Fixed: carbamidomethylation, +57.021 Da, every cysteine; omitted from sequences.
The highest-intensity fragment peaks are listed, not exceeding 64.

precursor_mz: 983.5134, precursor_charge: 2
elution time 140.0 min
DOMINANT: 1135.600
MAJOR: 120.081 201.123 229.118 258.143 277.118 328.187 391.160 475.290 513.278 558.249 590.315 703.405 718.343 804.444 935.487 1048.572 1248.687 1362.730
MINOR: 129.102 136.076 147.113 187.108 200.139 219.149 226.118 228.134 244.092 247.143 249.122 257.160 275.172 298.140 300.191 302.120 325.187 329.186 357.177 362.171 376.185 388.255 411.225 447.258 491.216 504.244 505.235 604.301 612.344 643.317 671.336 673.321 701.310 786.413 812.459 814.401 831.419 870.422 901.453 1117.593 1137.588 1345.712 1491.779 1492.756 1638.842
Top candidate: LDVFENISLMTLDSLQK - confident
Formula: C87H144N20O29S | Mass error: -0.3 ppm | Explained intensity: 79% | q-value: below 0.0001 | Neutral mass: 1965.012 Da
Fragment ions: imm. F 120.08, y(1)-H2O 129.10, y(1) 147.11, int(NI-CO) 200.14, a(2) 201.12, int(VF-CO) 219.15, int(NI) 228.13, b(2) 229.12, int(EN) 244.09, int(VF) 247.14, int(FE-CO) 249.12, y(2)-H2O 257.16, y(2)-NH3 258.14, y(2) 275.17, int(FE) 277.12, a(3) 300.19, b(3) 328.19, int(ENI) 357.18, int(DVF) 362.17, int(VFE) 376.19, y(3) 388.26, int(FEN) 391.16, y(4) 475.29, int(DVFE) 491.22, int(FENI) 504.24, y(5) 590.32, b(5) 604.30, b(6)-NH3 701.31, y(6) 703.41, b(6) 718.34, y(7) 804.44, b(7)-NH3 814.40, b(7) 831.42, y(8) 935.49, y(9) 1048.57, y(10)-H2O 1117.59, y(10) 1135.60, y(11) 1248.69, y(12)-NH3 1345.71, y(12) 1362.73, y(13) 1491.78, y(14) 1638.84

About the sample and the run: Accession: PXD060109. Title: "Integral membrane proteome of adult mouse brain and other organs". The sample derives from Mus musculus. Experimental condition: genotype: wild type; material: bladder; extract: integral membrane fraction (carbonate-extracted); time: adult. The enzyme used for digestion was trypsin.